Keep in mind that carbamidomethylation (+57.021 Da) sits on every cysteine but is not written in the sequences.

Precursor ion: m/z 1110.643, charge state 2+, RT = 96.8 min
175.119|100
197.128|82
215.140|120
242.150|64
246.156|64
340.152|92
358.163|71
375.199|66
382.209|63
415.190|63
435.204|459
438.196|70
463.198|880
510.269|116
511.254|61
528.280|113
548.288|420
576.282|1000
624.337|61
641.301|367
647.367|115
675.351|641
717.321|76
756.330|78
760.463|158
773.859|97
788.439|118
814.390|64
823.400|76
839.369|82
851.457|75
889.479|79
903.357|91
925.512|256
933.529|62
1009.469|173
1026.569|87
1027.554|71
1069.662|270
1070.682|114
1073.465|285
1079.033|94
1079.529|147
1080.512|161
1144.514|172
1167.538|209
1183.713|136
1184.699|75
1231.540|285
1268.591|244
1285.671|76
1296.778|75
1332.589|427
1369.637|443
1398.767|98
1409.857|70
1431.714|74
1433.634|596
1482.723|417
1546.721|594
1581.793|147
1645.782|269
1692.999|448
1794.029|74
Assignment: LGAGQTPGELLNPLVLNSVLSK (confidence 90%)
Modified residues: none | Elemental formula: C99H170N26O31 | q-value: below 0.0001 | From protein: Gamma-tubulin complex component 6 (TUBGCP6, Q96RT7) | Location: 1543-1564 | Species: Homo sapiens | Neutral mass: 2219.271 Da
Assigned peaks:
175.119|100 = unknown
197.128|82 = unknown
215.140|120 = unknown
242.150|64 = b3
246.156|64 = unknown
340.152|92 = unknown
358.163|71 = unknown
375.199|66 = unknown
382.209|63 = unknown
415.190|63 = unknown
435.204|459 = unknown
438.196|70 = unknown
463.198|880 = unknown
510.269|116 = b6-H2O
511.254|61 = b6-NH3
528.280|113 = b6
548.288|420 = unknown
576.282|1000 = unknown
624.337|61 = unknown
641.301|367 = unknown
647.367|115 = y6
675.351|641 = unknown
717.321|76 = unknown
756.330|78 = unknown
760.463|158 = y7
773.859|97 = unknown
788.439|118 = unknown
814.390|64 = unknown
823.400|76 = unknown
839.369|82 = unknown
851.457|75 = unknown
889.479|79 = unknown
903.357|91 = unknown
925.512|256 = unknown
933.529|62 = unknown
1009.469|173 = unknown
1026.569|87 = unknown
1027.554|71 = unknown
1069.662|270 = y10
1070.682|114 = unknown
1073.465|285 = unknown
1079.033|94 = unknown
1079.529|147 = unknown
1080.512|161 = unknown
1144.514|172 = unknown
1167.538|209 = unknown
1183.713|136 = y11
1184.699|75 = unknown
1231.540|285 = unknown
1268.591|244 = unknown
1285.671|76 = unknown
1296.778|75 = y12
1332.589|427 = unknown
1369.637|443 = unknown
1398.767|98 = unknown
1409.857|70 = y13
1431.714|74 = unknown
1433.634|596 = unknown
1482.723|417 = unknown
1546.721|594 = unknown
1581.793|147 = unknown
1645.782|269 = unknown
1692.999|448 = y16
1794.029|74 = y17

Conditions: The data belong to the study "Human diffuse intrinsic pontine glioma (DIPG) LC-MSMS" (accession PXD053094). The sample was taken from Homo sapiens. The sample: material: anti-Flag immunoprecipitate from whole-cell lysate; extract: Flag affinity pull-down, SDS-PAGE gel bands. Enzyme: trypsin. Peptides were fragmented with HCD and the spectra were recorded on Q Exactive HF.